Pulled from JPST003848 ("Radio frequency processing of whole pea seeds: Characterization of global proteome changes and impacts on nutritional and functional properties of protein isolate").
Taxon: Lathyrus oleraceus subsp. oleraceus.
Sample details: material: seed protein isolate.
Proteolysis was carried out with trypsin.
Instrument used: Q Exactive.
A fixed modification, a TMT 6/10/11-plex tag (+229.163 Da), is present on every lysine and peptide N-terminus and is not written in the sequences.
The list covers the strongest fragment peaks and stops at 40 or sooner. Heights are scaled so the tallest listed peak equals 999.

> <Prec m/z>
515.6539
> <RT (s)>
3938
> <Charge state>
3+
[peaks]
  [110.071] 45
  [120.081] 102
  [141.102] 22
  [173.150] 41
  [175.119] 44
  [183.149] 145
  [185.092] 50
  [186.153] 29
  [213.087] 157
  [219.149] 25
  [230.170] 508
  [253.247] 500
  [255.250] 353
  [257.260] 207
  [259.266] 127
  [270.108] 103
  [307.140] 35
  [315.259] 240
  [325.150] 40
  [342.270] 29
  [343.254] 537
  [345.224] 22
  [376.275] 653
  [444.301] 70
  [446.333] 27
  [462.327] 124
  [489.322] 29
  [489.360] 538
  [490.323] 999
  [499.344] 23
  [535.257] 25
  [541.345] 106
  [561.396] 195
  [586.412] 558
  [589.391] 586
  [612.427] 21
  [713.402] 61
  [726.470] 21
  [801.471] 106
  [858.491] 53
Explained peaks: 376.275 = y1 +K; 489.360 = y2 +L; 586.412 = y3 +P; 343.254 = b1 +I; 490.323 = b2 +F; 589.391 = b3 +V; 801.471 = b5 +PD; 858.491 = b6 +G; 726.470 = y5-H2O; 315.259 = a1; 462.327 = a2; 561.396 = a3; 185.092 = internal PD-CO; 213.087 = internal PD; 270.108 = internal PDG; 120.081 = imm. F; 230.170 = intact tag
Candidates:
1. IFVPDGTPLK (confidence 0.99)
Modified residues: only the fixed ones
Monoisotopic mass: 1543.9380 Da
Explained intensity: 73%
Bond coverage: 8 of 9
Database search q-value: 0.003
Measured neutral mass: 1543.940 Da